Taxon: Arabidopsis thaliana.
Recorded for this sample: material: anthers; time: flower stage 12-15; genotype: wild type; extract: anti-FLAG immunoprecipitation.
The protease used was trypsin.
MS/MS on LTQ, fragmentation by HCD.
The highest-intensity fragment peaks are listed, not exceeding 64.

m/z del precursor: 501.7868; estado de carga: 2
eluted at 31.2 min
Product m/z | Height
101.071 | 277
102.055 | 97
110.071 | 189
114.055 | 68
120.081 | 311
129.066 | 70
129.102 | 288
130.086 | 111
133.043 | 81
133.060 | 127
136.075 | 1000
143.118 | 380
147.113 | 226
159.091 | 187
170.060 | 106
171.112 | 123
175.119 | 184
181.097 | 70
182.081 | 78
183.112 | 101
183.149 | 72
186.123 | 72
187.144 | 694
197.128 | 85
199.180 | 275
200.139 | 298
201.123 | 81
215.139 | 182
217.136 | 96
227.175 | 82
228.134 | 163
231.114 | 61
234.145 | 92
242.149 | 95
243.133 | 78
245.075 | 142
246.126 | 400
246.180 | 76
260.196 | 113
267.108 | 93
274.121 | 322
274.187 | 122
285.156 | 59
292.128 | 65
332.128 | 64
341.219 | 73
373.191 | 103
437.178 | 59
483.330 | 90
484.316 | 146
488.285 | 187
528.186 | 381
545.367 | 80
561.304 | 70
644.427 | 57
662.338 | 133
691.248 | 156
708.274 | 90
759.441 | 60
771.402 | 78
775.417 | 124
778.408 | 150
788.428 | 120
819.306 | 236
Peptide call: TIQVWEVK [99%]
Modified residues: none
Molecular formula: C47H75N11O13
Precursor error: +4.4 ppm
Matched intensity: 24%
Backbone bonds with an ion: 4 of 7
Observed mass: 1001.559 Da
Peaks accounted for:
101.071: Q immonium
102.055: E immonium
129.102: y1-H2O
130.086: y1-NH3
147.113: y1
159.091: W immonium
187.144: a2
197.128: b2-H2O
215.139: b2
246.180: y2
561.304: y4
771.402: y6-NH3
788.428: y6